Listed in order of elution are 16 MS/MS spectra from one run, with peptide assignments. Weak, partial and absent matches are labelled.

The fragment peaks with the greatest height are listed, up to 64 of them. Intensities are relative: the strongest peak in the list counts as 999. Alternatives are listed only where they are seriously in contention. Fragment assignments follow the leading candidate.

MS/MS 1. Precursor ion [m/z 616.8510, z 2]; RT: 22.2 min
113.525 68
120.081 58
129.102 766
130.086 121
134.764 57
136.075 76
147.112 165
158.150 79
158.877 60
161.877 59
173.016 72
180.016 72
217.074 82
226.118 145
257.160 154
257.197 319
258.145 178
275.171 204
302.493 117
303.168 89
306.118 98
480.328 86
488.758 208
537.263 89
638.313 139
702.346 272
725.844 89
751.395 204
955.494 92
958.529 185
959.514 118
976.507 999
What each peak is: y1 at 147.11; y2 at 275.17; y4 at 537.26; y5 at 638.31; y6 at 751.40; y8 at 976.51; y8^2 at 488.76; b2 at 257.20; b8 at 958.53; y1-18 at 129.10; y1-17 at 130.09; y2-18 at 257.16; y2-17 at 258.15; PQ internal at 226.12; PQLTFD internal at 702.35; immonium F at 120.08
Candidate: KKPQLTFDQK, 99%
Share of listed intensity explained: 76%; Protein: DUF306 domain-containing protein (Fjoh_0275, A5FNB6); Residues the ladder does not order: P3-Q4, F7-D8

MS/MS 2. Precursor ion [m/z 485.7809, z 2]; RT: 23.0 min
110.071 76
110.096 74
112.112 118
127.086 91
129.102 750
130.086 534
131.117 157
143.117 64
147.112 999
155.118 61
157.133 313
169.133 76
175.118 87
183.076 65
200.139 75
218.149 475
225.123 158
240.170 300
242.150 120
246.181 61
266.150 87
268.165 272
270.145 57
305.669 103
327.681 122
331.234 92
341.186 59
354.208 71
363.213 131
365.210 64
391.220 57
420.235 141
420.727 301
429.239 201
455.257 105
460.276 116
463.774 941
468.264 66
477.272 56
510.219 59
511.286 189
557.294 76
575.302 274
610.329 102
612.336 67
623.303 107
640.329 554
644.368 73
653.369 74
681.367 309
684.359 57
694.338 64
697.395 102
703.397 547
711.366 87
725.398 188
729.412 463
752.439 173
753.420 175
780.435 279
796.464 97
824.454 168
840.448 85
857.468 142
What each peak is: no ion series assigned
Candidate: unidentified

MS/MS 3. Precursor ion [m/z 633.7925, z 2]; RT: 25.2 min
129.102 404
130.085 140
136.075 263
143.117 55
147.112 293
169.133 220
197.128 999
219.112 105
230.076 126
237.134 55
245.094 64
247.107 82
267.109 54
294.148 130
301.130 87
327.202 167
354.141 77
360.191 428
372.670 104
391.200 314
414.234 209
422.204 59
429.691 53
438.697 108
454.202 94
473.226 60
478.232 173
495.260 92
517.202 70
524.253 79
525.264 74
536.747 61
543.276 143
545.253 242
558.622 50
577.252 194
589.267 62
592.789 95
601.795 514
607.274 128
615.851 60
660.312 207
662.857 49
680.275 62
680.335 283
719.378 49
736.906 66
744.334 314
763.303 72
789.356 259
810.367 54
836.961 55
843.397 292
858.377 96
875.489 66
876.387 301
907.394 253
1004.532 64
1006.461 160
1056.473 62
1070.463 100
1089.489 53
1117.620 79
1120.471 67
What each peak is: y1 at 147.11; y2 at 294.15; y3 at 391.20; y4 at 478.23; y5 at 607.27; y6 at 744.33; y6^2 at 372.67; y7 at 907.39; y7^2 at 454.20; y8 at 1070.46; b2 at 197.13; b3 at 360.19; b5 at 660.31; b6 at 789.36; b7 at 876.39; b7^2 at 438.70; b9 at 1120.47; y1-18 at 129.10; y1-17 at 130.09; y3-64 at 327.20; y4-64 at 414.23; y5-64 at 543.28; y5-18 at 589.27; y6-64 at 680.34; y7-64 at 843.40; y7-64^2 at 422.20; y8-64 at 1006.46; b7-18 at 858.38; b7-18^2 at 429.69; b9-64 at 1056.47; a2 at 169.13; precursor-64^2 at 601.80; PM(+15.99) internal at 245.09; HE internal at 267.11; YH internal at 301.13; HES internal at 354.14; YHES internal at 517.20; immonium Y at 136.08
Candidate: (+26.02)-LGYYHESPM(+15.99)K, 80%

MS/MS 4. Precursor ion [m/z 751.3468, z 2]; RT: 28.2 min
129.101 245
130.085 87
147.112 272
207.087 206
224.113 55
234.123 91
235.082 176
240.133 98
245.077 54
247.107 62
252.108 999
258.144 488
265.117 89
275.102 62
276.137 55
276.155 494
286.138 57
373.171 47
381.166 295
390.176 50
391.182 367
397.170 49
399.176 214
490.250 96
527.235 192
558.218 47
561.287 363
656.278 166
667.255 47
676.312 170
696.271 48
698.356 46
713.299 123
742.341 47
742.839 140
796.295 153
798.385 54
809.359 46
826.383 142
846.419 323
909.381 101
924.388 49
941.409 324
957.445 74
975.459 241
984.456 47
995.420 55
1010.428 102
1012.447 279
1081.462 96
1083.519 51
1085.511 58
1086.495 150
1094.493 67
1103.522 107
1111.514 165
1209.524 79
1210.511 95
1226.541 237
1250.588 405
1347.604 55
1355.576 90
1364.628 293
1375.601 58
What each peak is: y1 at 147.11; y2 at 276.16; y3 at 391.18; y4 at 490.25; y5 at 561.29; y6 at 676.31; y8 at 846.42; y9 at 975.46; y10 at 1103.52; y11 at 1250.59; y12 at 1364.63; b2 at 252.11; b3 at 399.18; b4 at 527.24; b5 at 656.28; b6 at 713.30; b7 at 826.38; b8 at 941.41; b9 at 1012.45; b10 at 1111.51; b11 at 1226.54; b12 at 1355.58; y1-18 at 129.10; y1-17 at 130.09; y2-18 at 258.14; y3-18 at 373.17; y9-18 at 957.45; y10-18 at 1085.51; y10-17 at 1086.50; y12-17 at 1347.60; b2-17 at 235.08; b3-18 at 381.17; b6-17 at 696.27; b7-17 at 809.36; b8-17 at 924.39; b9-17 at 995.42; b10-17 at 1094.49; b11-17 at 1209.52; a2 at 224.11; a7 at 798.39; a9 at 984.46; a10 at 1083.52; precursor-18^2 at 742.34; precursor-17^2 at 742.84; DE internal at 245.08; GID internal at 286.14; NFQ internal at 390.18
Candidate: HNFQEGIDAVDEK, 99%
Share of listed intensity explained: 86%; Protein: 30S ribosomal protein S1 (rpsA, A5FG81); Residues the ladder does not order: none

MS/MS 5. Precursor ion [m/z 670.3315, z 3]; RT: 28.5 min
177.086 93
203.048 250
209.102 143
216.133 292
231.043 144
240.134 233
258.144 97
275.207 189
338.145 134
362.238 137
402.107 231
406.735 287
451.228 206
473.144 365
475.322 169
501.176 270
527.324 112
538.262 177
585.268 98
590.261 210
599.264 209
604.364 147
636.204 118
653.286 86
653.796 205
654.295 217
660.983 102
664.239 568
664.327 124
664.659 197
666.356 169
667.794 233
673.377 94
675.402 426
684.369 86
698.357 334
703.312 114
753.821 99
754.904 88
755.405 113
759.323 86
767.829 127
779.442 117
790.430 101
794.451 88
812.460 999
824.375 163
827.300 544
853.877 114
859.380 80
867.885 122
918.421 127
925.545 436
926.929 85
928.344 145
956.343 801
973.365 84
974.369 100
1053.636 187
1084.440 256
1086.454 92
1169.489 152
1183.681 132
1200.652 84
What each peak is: y2 at 275.21; y3 at 362.24; y4 at 475.32; y5 at 604.36; y6 at 675.40; y7 at 812.46; y7^2 at 406.74; y8 at 925.55; y9 at 1053.64; y9^2 at 527.32; y11^2 at 673.38; y12^2 at 754.90; y13^2 at 790.43; b5 at 501.18; b6 at 664.24; b7 at 827.30; b8 at 956.34; b9 at 1084.44; b10^2 at 599.26; b11^2 at 667.79; b12^2 at 703.31; b13^2 at 767.83; b14^2 at 824.38; b15^2 at 867.89; y7-18 at 794.45; b10-18^2 at 590.26; b13-17^2 at 759.32; b15-17^2 at 859.38; a8 at 928.34; precursor-18^3 at 664.33; precursor-17^3 at 664.66; HA internal at 209.10; SK internal at 216.13; EK-18 internal at 240.13; EK internal at 258.14; HAE internal at 338.15; IHAE internal at 451.23; y12^2+i at 755.41
Candidate: M(+15.99)E(-18.01)GNAYYEKIHAELSKK, 85%
Share of listed intensity explained: 70%; Protein: Cytochrome c, class I (Fjoh_1634, A5FJF1); Residues the ladder does not order: M1-N4

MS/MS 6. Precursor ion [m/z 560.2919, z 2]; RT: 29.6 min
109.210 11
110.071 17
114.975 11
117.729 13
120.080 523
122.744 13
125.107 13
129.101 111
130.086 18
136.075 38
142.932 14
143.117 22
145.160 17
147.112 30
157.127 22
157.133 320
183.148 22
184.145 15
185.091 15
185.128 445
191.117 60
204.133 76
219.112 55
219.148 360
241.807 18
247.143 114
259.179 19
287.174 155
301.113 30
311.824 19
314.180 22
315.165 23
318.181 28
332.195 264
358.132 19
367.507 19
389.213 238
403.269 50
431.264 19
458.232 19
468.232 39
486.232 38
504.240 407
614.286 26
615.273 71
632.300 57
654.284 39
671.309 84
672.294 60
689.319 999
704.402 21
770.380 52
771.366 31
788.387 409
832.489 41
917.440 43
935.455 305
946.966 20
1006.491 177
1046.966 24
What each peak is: y1 at 147.11; y2 at 204.13; y4 at 389.21; y5 at 504.24; y6 at 632.30; y7 at 689.32; y9 at 935.46; y9^2 at 468.23; y10 at 1006.49; b2 at 185.13; b3 at 332.20; b4 at 431.26; b8 at 788.39; y1-18 at 129.10; y1-17 at 130.09; y3-18 at 314.18; y3-17 at 315.17; y6-17 at 615.27; y7-17 at 672.29; b8-18 at 770.38; b8-17 at 771.37; a2 at 157.13; a4 at 403.27; AF-28 internal at 191.12; AF internal at 219.11; FV-28 internal at 219.15; FV internal at 247.14; GQN(+0.98) internal at 301.11; AFV internal at 318.18; GQN(+0.98)G internal at 358.13; immonium F at 120.08
Candidate: IAFVGQN(+0.98)GQGK, 98%
Share of listed intensity explained: 87%; Protein: Probable ATP-binding protein YbiT (Fjoh_1860, A5FIR9); Residues the ladder does not order: none

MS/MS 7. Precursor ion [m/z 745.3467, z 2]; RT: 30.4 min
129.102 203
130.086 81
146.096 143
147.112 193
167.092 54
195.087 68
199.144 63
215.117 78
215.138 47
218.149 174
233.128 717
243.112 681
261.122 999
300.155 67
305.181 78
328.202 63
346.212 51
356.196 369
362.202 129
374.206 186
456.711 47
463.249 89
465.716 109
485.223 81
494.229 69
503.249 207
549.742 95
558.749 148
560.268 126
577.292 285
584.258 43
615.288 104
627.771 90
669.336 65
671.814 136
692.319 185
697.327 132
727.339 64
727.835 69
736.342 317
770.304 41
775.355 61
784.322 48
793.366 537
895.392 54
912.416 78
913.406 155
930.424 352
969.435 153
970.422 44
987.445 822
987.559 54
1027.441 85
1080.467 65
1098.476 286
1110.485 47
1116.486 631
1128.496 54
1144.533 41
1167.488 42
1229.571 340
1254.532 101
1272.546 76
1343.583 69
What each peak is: y1 at 147.11; y2 at 218.15; y3 at 305.18; y4 at 362.20; y5 at 463.25; y6 at 577.29; y7 at 692.32; y8 at 793.37; y9 at 930.42; y9^2 at 465.72; y10 at 987.45; y10^2 at 494.23; y11 at 1116.49; y11^2 at 558.75; y12 at 1229.57; y12^2 at 615.29; b2 at 261.12; b3 at 374.21; b4 at 503.25; b5 at 560.27; b6 at 697.33; b8 at 913.41; b9 at 1027.44; b10 at 1128.50; b12 at 1272.55; b13 at 1343.58; y1-18 at 129.10; y1-17 at 130.09; y8-18 at 775.36; y9-18 at 912.42; y9-18^2 at 456.71; y10-18 at 969.44; y10-17 at 970.42; y10-18^2 at 485.22; y11-18 at 1098.48; y11-18^2 at 549.74; b2-18 at 243.11; b3-18 at 356.20; b8-18 at 895.39; b10-18 at 1110.49; b11-18^2 at 584.26; b12-18 at 1254.53; b12-18^2 at 627.77; a1 at 146.10; a2 at 233.13; a3 at 346.21; a6 at 669.34; precursor-18^2 at 736.34; GH-28 internal at 167.09; GH internal at 195.09; IEG internal at 300.16
Candidate: (+26.02)-FSIEGHTDNTGSAK, 30%

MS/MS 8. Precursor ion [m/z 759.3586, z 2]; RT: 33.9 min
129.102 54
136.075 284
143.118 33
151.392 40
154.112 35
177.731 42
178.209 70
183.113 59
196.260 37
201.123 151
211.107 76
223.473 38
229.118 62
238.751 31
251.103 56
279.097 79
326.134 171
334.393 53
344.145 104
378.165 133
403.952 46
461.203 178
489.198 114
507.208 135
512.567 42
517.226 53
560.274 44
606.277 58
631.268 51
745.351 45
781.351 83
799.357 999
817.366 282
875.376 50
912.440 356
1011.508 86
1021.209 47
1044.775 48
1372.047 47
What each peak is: y5 at 517.23; y6 at 631.27; y8 at 799.36; y9 at 912.44; y10 at 1011.51; b2 at 229.12; b3 at 344.15; b4 at 507.21; b5 at 606.28; y1-18 at 129.10; y8-18 at 781.35; b2-18 at 211.11; b3-18 at 326.13; b4-18 at 489.20; a2 at 201.12; DY-28 internal at 251.10; DY internal at 279.10; VDY internal at 378.17; immonium Y at 136.08
Candidate: EVDYVIPAND(-18.01)DASK, 30%; or EVDYVIPANDD(-18.01)ASK, 30%; or EVDYVIPANDDAS(-18.01)K, 25%
The peaks do not settle the modification site.
Protein: Small ribosomal subunit protein uS2 (rpsB, A5FJG9)

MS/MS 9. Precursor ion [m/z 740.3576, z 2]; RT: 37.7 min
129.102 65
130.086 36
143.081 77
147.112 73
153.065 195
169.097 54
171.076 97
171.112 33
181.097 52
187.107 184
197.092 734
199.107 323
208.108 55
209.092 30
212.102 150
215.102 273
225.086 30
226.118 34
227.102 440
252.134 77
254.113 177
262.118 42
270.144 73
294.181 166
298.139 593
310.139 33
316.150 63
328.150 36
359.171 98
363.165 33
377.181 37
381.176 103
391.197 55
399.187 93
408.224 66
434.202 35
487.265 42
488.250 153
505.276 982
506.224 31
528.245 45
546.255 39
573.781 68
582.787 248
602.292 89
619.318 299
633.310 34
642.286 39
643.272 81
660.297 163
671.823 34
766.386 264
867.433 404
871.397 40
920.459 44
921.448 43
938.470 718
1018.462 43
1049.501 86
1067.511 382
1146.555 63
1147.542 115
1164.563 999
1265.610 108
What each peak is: y1 at 147.11; y2 at 294.18; y3 at 408.22; y4 at 505.28; y5 at 619.32; y6 at 766.39; y7 at 867.43; y8 at 938.47; y9 at 1067.51; y10 at 1164.56; y10^2 at 582.79; y11 at 1265.61; y11^2 at 633.31; b2 at 215.10; b3 at 316.15; y1-18 at 129.10; y1-17 at 130.09; y3-17 at 391.20; y4-18 at 487.27; y4-17 at 488.25; y5-17 at 602.29; y8-18 at 920.46; y8-17 at 921.45; y9-18 at 1049.50; y10-18 at 1146.56; y10-17 at 1147.54; y10-18^2 at 573.78; b2-18 at 197.09; b3-18 at 298.14; a2 at 187.11; TP-28 internal at 171.11; TP-18 internal at 181.10; TP internal at 199.11; PE-18 internal at 209.09; NP internal at 212.10; PE internal at 227.10; FN internal at 262.12; TPE-18 internal at 310.14; TPE internal at 328.15; FNP internal at 359.17; TFN internal at 363.17; TPEA internal at 399.19; ATFN internal at 434.20; PEATF internal at 546.26; PEATFN internal at 660.30
Candidate: (+26.02)-TSTPEATFNPNFK, 85%
Share of listed intensity explained: 87%; Protein: Porin (Fjoh_1779, A5FJ03); Residues the ladder does not order: T1-S2

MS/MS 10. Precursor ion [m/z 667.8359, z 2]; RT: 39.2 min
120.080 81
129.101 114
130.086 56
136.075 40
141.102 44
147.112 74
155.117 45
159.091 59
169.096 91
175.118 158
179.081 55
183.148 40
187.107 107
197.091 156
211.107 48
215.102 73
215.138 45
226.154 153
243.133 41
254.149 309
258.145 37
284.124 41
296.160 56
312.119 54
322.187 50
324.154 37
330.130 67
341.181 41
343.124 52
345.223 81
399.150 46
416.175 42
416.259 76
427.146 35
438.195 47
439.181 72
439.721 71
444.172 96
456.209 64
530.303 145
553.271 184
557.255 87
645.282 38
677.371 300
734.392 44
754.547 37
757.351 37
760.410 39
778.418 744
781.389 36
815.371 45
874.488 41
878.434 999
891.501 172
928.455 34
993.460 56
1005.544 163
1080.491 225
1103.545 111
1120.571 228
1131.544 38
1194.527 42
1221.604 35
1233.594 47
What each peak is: y1 at 175.12; y3 at 345.22; y4 at 416.26; y5 at 530.30; y6 at 677.37; y7 at 778.42; y8 at 891.50; y9 at 1005.54; y10 at 1120.57; b2 at 215.10; b3 at 330.13; b4 at 444.17; b5 at 557.26; y7-18 at 760.41; y10-17 at 1103.55; b2-18 at 197.09; b3-18 at 312.12; b4-17 at 427.15; a2 at 187.11; a4 at 416.18; LT internal at 215.14; immonium F at 120.08
Candidate: (+42.01)-ATDNLTFNAGLR, 80%

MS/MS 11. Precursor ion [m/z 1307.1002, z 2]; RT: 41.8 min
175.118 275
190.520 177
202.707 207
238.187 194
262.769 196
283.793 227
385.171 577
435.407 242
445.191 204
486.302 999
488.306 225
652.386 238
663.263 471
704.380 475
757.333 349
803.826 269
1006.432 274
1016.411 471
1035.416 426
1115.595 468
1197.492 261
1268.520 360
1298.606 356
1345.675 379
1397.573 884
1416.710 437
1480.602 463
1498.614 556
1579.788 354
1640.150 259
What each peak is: y4 at 488.31; y6 at 704.38; y10 at 1115.60; y12 at 1345.68; y13 at 1416.71; y14 at 1579.79; b6 at 663.26; b10 at 1197.49; b11 at 1268.52; b12 at 1397.57; b13 at 1498.61; b9-18 at 1016.41; b13-18 at 1480.60; precursor-17^2 at 1298.61; SEEV internal at 445.19
Candidate: (+26.02)-ATSTM(+15.99)EFSHYAETPSNISEEVIK, 30%

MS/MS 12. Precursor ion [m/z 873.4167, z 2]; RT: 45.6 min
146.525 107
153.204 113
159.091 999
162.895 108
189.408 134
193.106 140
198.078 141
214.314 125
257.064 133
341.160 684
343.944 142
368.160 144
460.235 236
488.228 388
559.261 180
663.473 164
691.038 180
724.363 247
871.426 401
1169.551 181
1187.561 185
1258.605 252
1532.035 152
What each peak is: y6 at 724.36; y7 at 871.43; y10 at 1187.56; y11 at 1258.61; b3 at 341.16; b4 at 488.23; b5 at 559.26; y10-18 at 1169.55; a4 at 460.24; FGY internal at 368.16; immonium W at 159.09
Candidate: (+26.02)-GAWFATSQFGYQQTK, 40%

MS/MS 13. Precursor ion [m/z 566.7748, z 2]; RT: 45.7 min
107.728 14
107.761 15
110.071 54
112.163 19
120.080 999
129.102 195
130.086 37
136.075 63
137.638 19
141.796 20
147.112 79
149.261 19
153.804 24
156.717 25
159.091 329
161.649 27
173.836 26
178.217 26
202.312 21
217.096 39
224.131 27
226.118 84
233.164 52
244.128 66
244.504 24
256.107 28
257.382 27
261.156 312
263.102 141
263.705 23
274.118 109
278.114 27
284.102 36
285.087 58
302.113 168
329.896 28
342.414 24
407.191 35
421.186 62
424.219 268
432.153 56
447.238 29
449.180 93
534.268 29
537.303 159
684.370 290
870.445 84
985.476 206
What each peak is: y1 at 147.11; y2 at 261.16; y3 at 424.22; y4 at 537.30; y5 at 684.37; y6 at 870.45; y7 at 985.48; b2 at 263.10; b3 at 449.18; y1-18 at 129.10; y1-17 at 130.09; y2-17 at 244.13; y3-17 at 407.19; b3-17 at 432.15; a3 at 421.19; N(+0.98)W-28 internal at 274.12; YN internal at 278.11; N(+0.98)W internal at 302.11; WFL internal at 447.24; immonium F at 120.08; immonium Y at 136.08; immonium W at 159.09
Candidate: FN(+0.98)WFLYNK, 99%
Share of listed intensity explained: 83%; Protein: 4Fe-4S ferredoxin, iron-sulfur binding domain protein (Fjoh_1635, A5FJF2); Residues the ladder does not order: none

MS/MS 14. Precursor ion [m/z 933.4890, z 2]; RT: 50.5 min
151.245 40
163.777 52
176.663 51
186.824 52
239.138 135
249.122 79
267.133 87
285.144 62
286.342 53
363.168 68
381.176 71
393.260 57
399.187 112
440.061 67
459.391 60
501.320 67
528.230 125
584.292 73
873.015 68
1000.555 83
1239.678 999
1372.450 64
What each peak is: y9 at 1000.56; y12 at 1239.68; b2 at 285.14; b3 at 399.19; b4 at 528.23; b2-18 at 267.13; b3-18 at 381.18
Candidate: (+42.01)-ELNEVPAANITQALQGR, 40%

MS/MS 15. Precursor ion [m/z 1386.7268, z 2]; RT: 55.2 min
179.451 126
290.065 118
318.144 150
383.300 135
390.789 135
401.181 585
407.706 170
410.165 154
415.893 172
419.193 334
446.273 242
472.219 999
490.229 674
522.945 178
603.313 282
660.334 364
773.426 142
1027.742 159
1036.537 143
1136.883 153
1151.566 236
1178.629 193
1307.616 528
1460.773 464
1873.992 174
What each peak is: y9 at 1036.54; y10 at 1151.57; y13 at 1460.77; b3 at 318.14; b4 at 419.19; b5 at 490.23; b6 at 603.31; b7 at 660.33; b4-18 at 401.18; b5-18 at 472.22
Candidate: (+26.02)-SGFTAIGLQPNSLPVIDNQSQVSFVK, 40%

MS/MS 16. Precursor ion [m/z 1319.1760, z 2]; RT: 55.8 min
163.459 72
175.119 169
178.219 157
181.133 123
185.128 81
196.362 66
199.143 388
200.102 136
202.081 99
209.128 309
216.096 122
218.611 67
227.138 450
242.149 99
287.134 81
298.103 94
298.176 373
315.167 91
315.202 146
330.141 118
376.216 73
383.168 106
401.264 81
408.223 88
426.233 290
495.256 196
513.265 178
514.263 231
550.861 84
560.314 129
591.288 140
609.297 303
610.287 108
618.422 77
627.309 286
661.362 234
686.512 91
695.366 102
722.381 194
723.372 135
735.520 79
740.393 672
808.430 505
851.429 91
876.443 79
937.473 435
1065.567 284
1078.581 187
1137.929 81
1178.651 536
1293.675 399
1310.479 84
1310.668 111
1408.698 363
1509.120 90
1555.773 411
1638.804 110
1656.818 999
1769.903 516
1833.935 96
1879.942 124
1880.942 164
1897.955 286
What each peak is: y1 at 175.12; y5 at 560.31; y6 at 661.36; y7 at 808.43; y8 at 937.47; y9 at 1065.57; y10 at 1178.65; y11 at 1293.68; y12 at 1408.70; y13 at 1555.77; y14 at 1656.82; y15 at 1769.90; y16 at 1897.96; b2 at 227.14; b3 at 298.18; b4 at 426.23; b5 at 513.27; b6 at 627.31; b7 at 740.39; y14-18 at 1638.80; y15-18^2 at 876.44; y16-18 at 1879.94; y16-17 at 1880.94; b2-18 at 209.13; b4-18 at 408.22; b5-18 at 495.26; b6-18 at 609.30; b6-17 at 610.29; b7-18 at 722.38; b7-17 at 723.37; b8-17 at 851.43; a2 at 199.14; precursor-17^2 at 1310.67; LA internal at 185.13; AQ internal at 200.10; SN internal at 202.08; QS internal at 216.10; IQ internal at 242.15; AQS internal at 287.13; SNI internal at 315.17; QSN internal at 330.14
Candidate: (+42.01)-ALAQSNIQITFDDLKEFTSNAIR, 85%
Share of listed intensity explained: 82%; Protein: Trigger factor, N-terminal domain protein (Fjoh_1701, A5FJ86); Residues the ladder does not order: A1-L2, S19-I22

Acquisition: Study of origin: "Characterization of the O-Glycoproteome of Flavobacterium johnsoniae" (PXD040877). Derived from Flavobacterium johnsoniae UW101. Cells fractionated into membrane, soluble and culture fluid; SDS-PAGE, 12 gel bands excised, in-gel trypsin digestion; label-free LC-MS/MS on Orbitrap Fusion Lumos. The sample: strain: UW101; extract: SDS-PAGE gel bands, trypsin digest. Proteolytic enzyme: trypsin. Spectrometer: Orbitrap Fusion Lumos.